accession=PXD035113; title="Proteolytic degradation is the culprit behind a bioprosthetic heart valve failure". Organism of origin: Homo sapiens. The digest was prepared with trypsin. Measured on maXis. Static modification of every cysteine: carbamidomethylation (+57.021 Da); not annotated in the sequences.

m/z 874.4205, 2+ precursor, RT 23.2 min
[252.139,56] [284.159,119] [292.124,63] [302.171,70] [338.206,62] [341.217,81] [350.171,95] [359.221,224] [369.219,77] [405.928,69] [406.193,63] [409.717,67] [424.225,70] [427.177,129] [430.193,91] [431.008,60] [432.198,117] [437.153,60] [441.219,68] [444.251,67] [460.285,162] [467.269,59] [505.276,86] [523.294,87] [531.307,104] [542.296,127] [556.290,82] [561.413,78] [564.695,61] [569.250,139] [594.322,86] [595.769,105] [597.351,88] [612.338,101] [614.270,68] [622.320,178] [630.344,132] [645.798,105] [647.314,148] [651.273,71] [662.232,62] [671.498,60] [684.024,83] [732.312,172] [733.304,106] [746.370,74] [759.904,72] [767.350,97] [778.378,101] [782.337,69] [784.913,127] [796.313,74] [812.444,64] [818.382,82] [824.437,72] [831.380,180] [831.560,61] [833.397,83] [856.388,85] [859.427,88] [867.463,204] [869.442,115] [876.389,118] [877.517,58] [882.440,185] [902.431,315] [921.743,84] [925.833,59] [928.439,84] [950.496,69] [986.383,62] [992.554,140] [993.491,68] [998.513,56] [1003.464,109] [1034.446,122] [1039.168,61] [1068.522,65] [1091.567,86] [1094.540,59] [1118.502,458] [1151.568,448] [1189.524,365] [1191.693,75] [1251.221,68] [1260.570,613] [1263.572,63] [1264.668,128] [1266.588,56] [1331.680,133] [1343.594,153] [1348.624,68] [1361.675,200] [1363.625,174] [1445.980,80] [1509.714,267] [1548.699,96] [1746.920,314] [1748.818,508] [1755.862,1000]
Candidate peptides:
1. LSSVTAADTAVYYCAR (confidence 99%)
Monoisotopic mass: 1746.8247 Da
Precursor error: +1.0 ppm
Share of listed intensity explained: 23%
Backbone bonds with an ion: 9 of 15
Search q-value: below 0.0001
Observed mass: 1746.826 Da
Annotated peaks: b4-H2O (369.219); y3 (406.193); y4 (569.250); b7-H2O (612.338); b7 (630.344); y5 (732.312); y6 (831.380); y7 (902.431); b11-H2O (998.513); y8 (1003.464); y9 (1118.502); y10 (1189.524); y11 (1260.570); y12-H2O (1343.594)